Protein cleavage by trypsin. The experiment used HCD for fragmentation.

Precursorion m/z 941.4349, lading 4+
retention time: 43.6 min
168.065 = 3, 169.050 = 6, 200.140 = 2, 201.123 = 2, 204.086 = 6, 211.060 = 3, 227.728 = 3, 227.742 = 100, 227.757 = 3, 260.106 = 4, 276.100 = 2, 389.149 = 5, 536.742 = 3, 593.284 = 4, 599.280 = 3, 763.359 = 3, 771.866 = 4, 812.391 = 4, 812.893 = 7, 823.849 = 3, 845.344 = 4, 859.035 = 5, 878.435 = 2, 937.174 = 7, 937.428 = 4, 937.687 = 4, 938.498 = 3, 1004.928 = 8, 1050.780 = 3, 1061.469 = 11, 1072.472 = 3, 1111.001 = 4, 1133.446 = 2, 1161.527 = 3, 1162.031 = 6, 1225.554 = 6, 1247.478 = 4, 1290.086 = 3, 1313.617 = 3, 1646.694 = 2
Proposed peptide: MQELNNDINLQQTVIYQASQALNC(+57.02)C(+57.02)VDEEHGK - probable, 90%
Modifications: carbamidomethylation on C24 and carbamidomethylation on C25
Elemental formula: C155H248N46O57S3
Matched intensity: 32%
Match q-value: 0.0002
Fragment matches:
168.065 = 3 "?", 169.050 = 6 "?", 200.140 = 2 "?", 201.123 = 2 "?", 204.086 = 6 "?", 211.060 = 3 "?", 227.728 = 3 "?", 227.742 = 100 "?", 227.757 = 3 "?", 260.106 = 4 "b_2", 276.100 = 2 "?", 389.149 = 5 "b_3", 536.742 = 3 "?", 593.284 = 4 "?", 599.280 = 3 "y_5", 763.359 = 3 "?", 771.866 = 4 "?", 812.391 = 4 "?", 812.893 = 7 "?", 823.849 = 3 "y_14(2+)", 845.344 = 4 "b_7", 859.035 = 5 "?", 878.435 = 2 "?", 937.174 = 7 "parent-NH3(4+)", 937.428 = 4 "parent-NH3(4+) isotope", 937.687 = 4 "parent-NH3(4+) 2nd isotope", 938.498 = 3 "?", 1004.928 = 8 "y_17(2+)", 1050.780 = 3 "?", 1061.469 = 11 "y_18(2+)", 1072.472 = 3 "b_9", 1111.001 = 4 "y_19(2+)", 1133.446 = 2 "?", 1161.527 = 3 "y_20(2+)", 1162.031 = 6 "y_20(2+) isotope", 1225.554 = 6 "y_21(2+)", 1247.478 = 4 "y_10", 1290.086 = 3 "?", 1313.617 = 3 "b_11", 1646.694 = 2 "y_14"